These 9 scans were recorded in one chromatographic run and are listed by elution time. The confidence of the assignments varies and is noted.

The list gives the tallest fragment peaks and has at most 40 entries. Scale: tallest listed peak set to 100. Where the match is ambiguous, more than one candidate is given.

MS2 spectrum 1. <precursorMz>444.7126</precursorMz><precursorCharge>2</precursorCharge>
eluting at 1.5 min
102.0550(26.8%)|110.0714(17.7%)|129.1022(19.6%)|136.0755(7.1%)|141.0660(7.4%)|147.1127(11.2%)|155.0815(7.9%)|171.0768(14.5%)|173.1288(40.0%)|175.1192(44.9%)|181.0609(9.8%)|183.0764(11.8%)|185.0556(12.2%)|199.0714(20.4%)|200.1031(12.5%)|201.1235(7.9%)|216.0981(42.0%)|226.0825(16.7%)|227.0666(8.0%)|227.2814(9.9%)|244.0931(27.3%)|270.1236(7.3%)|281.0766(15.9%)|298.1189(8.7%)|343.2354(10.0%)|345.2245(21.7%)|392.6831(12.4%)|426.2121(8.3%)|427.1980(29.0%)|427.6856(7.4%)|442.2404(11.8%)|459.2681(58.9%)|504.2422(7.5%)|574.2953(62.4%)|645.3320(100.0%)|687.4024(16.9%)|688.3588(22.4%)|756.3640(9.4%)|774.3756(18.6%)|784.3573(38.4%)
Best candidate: NEADNGLR (99%)
Mods: none
Calculated mass: 887.4097 Da
Ions assigned:
645.3320 → y6
574.2953 → y5
459.2681 → y4
175.1192 → y1
216.0981 → a2
244.0931 → b2
102.0550 → Imm-E
345.2245 → y3
774.3756 → y7
226.0825 → b2-H2O
442.2404 → y4-NH3
756.3640 → y7-H2O
227.0666 → b2-NH3

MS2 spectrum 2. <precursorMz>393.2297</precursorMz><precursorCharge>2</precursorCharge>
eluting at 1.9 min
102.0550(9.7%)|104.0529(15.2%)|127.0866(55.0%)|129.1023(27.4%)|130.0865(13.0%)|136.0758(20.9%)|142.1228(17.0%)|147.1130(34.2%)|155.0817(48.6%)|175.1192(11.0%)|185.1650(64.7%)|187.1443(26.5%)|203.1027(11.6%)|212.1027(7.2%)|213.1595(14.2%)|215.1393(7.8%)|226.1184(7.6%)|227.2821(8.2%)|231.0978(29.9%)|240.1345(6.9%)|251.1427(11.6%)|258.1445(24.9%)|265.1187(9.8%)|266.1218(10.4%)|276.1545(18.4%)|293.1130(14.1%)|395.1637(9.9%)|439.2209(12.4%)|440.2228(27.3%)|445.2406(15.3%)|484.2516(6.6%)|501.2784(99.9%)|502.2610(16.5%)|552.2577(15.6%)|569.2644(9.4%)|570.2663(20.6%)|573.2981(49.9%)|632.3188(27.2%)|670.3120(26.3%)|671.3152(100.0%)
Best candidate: LVAGPNSK (98%)
Mods: none
Calculated mass: 784.4443 Da
Ions assigned:
185.1650 → a2
573.2981 → y6
147.1130 → y1
129.1023 → y1-H2O
502.2610 → y5
445.2406 → y4
213.1595 → b2
130.0865 → y1-NH3
226.1184 → int AGP
484.2516 → y5-H2O

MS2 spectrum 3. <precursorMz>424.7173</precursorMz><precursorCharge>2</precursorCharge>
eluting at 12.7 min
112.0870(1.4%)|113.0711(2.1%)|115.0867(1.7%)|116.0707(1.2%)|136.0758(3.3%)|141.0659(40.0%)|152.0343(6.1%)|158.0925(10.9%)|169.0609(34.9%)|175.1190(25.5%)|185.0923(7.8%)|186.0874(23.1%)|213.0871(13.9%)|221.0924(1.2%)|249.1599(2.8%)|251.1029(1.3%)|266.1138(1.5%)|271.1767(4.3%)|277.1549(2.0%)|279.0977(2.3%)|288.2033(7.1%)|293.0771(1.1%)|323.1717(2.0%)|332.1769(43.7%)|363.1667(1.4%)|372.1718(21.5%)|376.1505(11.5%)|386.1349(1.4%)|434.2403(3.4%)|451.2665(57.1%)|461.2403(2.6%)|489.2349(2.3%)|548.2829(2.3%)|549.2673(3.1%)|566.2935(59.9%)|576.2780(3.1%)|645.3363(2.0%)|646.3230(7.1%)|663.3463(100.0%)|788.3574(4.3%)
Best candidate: ANPDYLR (99%)
Mods: none
Calculated mass: 847.4188 Da
Ions assigned:
663.3463 → y5
566.2935 → y4
451.2665 → y3
332.1769 → y5²⁺
169.0609 → b2-NH3
175.1190 → y1
186.0874 → b2
213.0871 → int PD
376.1505 → int PDY
158.0925 → a2
185.0923 → int PD-CO
288.2033 → y2
646.3230 → y5-NH3
271.1767 → y2-NH3
434.2403 → y3-NH3
136.0758 → Imm-Y
549.2673 → y4-NH3
249.1599 → int YL-CO
279.0977 → int DY
548.2829 → y4-H2O
489.2349 → int PDYL
277.1549 → int YL
323.1717 → y5-H2O²⁺
645.3363 → y5-H2O
266.1138 → b3-NH3
112.0870 → Imm-R-NH3
251.1029 → int DY-CO

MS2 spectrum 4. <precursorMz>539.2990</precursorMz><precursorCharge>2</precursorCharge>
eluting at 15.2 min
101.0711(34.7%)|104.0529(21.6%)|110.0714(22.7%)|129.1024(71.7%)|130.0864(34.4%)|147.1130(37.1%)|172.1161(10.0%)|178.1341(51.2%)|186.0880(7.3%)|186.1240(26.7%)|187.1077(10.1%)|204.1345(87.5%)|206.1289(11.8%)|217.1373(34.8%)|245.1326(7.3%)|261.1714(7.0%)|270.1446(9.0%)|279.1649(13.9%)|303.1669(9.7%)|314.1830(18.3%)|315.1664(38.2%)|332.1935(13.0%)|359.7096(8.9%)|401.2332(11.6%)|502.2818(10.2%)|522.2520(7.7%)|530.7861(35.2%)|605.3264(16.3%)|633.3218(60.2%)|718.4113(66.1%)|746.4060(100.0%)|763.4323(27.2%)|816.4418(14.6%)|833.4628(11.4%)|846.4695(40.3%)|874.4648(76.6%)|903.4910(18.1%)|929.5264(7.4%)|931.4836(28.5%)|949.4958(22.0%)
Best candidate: MIRTMLQGK (99%)
Mods: none
Calculated mass: 1076.5835 Da
Ions assigned:
746.4060 → b6
204.1345 → y2
874.4648 → b7
129.1024 → y1-H2O
718.4113 → a6
633.3218 → b5
846.4695 → a7
315.1664 → y3-NH3
147.1130 → y1
530.7861 → parent-NH3²⁺
217.1373 → a2
101.0711 → Imm-Q
130.0864 → y1-NH3
931.4836 → b8
186.1240 → y2-H2O
104.0529 → Imm-M
314.1830 → y3-H2O
903.4910 → a8
605.3264 → a5
816.4418 → y7-NH3
332.1935 → y3
401.2332 → b3
833.4628 → y7
502.2818 → b4
187.1077 → y2-NH3
929.5264 → y8-NH3
186.0880 → int QG
245.1326 → b2

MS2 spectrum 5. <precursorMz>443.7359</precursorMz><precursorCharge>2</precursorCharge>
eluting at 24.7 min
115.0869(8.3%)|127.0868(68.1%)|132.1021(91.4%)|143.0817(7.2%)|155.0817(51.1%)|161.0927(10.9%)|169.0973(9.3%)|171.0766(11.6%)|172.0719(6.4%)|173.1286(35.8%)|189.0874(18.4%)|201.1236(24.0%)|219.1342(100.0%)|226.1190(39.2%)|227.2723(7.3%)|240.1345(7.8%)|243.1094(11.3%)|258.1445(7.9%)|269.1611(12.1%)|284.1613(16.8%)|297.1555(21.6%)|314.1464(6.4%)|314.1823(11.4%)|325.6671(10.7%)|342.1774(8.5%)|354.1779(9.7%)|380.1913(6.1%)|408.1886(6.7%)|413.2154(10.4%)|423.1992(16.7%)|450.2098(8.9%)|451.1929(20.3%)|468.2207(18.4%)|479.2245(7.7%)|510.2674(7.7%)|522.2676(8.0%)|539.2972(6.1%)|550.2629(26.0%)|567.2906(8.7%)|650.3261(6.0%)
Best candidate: GPAAGNVTSL (99%)
Mods: none
Calculated mass: 885.4556 Da
Ions assigned:
219.1342 → y2
132.1021 → y1
127.0868 → a2
155.0817 → b2
226.1190 → b3
550.2629 → b7-NH3
201.1236 → y2-H2O
297.1555 → b4
451.1929 → b6-NH3
189.0874 → int TS
468.2207 → b6
269.1611 → a4
171.0766 → int TS-H2O
243.1094 → int AGN
161.0927 → int TS-CO
354.1779 → b5
169.0973 → int PA
450.2098 → b6-H2O
567.2906 → b7
342.1774 → int AGNV
115.0869 → int AA-CO
240.1345 → int PAA
510.2674 → int PAAGNV
143.0817 → int AA
314.1464 → int AAGN
172.0719 → int GN
539.2972 → a7
650.3261 → b8-H2O

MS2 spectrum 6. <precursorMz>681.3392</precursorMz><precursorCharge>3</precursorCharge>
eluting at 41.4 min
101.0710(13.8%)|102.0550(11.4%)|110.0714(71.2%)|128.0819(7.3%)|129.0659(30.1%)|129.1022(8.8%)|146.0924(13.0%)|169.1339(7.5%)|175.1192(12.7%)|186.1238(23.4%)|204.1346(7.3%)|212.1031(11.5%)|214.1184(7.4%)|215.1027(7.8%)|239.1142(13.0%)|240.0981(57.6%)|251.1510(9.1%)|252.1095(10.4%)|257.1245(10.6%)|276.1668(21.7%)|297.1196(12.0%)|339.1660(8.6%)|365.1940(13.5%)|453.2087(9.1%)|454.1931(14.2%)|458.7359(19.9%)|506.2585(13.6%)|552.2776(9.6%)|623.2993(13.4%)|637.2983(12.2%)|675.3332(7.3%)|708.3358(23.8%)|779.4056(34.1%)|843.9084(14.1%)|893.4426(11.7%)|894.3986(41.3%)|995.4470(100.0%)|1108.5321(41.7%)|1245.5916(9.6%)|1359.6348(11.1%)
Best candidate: QQVDVINHLTGEAMTETR (99%)
Mods: none
Calculated mass: 2040.9899 Da
Ions assigned:
995.4470 → y9
110.0714 → Imm-H
240.0981 → b2-NH3
1108.5321 → y10
894.3986 → y8
779.4056 → b7-H2O
708.3358 → y6
276.1668 → y2
458.7359 → b8-H2O²⁺
454.1931 → b4-NH3
843.9084 → y15²⁺
101.0710 → a1
506.2585 → y4
365.1940 → int INH
623.2993 → y11²⁺
239.1142 → b2-H2O
175.1192 → y1
637.2983 → y5
893.4426 → y16²⁺
102.0550 → Imm-E
1359.6348 → y12
257.1245 → b2
252.1095 → int NH
1245.5916 → y11
552.2776 → b5-H2O
251.1510 → int HL
453.2087 → b4-H2O
339.1660 → b3-NH3
215.1027 → int VD
675.3332 → parent-H2O³⁺

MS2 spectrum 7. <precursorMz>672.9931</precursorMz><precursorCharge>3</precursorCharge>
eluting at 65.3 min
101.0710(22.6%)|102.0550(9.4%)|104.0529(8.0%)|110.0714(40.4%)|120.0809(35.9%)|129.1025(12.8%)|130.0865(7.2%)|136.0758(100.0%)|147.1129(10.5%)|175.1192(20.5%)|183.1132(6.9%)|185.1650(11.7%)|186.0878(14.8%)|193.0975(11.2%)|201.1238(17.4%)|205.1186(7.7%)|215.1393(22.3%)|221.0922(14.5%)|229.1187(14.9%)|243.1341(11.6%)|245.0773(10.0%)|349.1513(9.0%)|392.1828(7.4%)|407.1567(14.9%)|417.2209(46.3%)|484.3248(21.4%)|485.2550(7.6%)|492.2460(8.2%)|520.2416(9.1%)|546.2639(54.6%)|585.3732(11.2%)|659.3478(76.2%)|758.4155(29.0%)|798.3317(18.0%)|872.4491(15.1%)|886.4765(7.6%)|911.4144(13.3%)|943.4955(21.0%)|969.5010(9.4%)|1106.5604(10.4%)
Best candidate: YGADIYDIYGQVIEGQGR (99%)
Mods: none
Calculated mass: 2015.9589 Da
Ions assigned:
136.0758 → Imm-Y
659.3478 → y6
546.2639 → y5
417.2209 → y4
758.4155 → y7
101.0710 → Imm-Q
215.1393 → int IE-CO
943.4955 → y9
175.1192 → y1
798.3317 → b7
201.1238 → int DI-CO
407.1567 → b4
229.1187 → int DI
186.0878 → int GQ
221.0922 → b2
911.4144 → b8
243.1341 → int IE
193.0975 → a2
1106.5604 → y10
102.0550 → Imm-E
520.2416 → b5
349.1513 → int YGQ
492.2460 → a5
886.4765 → y8
392.1828 → int DIY

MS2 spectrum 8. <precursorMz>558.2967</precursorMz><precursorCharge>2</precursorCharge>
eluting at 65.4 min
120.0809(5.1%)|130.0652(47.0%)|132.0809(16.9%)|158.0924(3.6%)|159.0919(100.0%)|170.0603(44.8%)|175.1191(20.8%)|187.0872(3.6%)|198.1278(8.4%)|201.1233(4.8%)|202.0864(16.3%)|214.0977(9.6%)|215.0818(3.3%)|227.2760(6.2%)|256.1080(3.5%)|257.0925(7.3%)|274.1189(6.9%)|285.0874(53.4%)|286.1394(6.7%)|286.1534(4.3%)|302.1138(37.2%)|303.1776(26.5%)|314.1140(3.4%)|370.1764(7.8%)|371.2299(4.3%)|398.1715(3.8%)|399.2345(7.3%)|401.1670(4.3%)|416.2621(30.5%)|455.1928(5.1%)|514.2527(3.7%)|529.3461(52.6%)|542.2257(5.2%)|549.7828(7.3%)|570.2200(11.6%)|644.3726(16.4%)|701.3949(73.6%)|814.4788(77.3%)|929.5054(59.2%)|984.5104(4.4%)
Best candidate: WDLGDIIGAR (99%)
Mods: none
Calculated mass: 1114.5771 Da
Ions assigned:
159.0919 → Imm-W
814.4788 → y8
701.3949 → y7
929.5054 → y9
529.3461 → y5
302.1138 → b2
416.2621 → y4
303.1776 → y3
175.1191 → y1
644.3726 → y6
399.2345 → y4-NH3
549.7828 → parent-NH3²⁺
274.1189 → a2
286.1394 → int DLG
401.1670 → int DLGD
286.1534 → y3-NH3
158.0924 → y1-NH3

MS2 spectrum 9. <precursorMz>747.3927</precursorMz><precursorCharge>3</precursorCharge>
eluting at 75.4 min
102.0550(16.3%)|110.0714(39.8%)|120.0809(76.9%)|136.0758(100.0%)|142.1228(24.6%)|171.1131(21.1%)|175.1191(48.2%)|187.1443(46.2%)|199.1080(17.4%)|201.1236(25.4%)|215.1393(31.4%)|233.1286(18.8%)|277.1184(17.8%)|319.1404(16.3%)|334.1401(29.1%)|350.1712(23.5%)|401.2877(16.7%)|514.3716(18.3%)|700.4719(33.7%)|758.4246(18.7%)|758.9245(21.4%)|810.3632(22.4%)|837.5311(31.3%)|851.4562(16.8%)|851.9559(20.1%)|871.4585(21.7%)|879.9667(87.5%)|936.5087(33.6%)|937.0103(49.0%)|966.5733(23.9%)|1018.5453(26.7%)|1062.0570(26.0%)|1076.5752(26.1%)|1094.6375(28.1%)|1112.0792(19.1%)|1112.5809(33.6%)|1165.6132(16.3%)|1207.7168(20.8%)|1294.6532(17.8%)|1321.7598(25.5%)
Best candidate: LDLHQAIVDAIIQSDGDAAFK (60%); LSGVEVSGNLAGHSAEIEQLTK isolated at M+1 (5%)
The evidence is split between these peptides.
Ions assigned (best match):
120.0809 → Imm-F
110.0714 → Imm-H
1076.5752 → b10
201.1236 → a2
810.3632 → y8

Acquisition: Protein cleavage by trypsin. Fragmentation was carried out by HCD.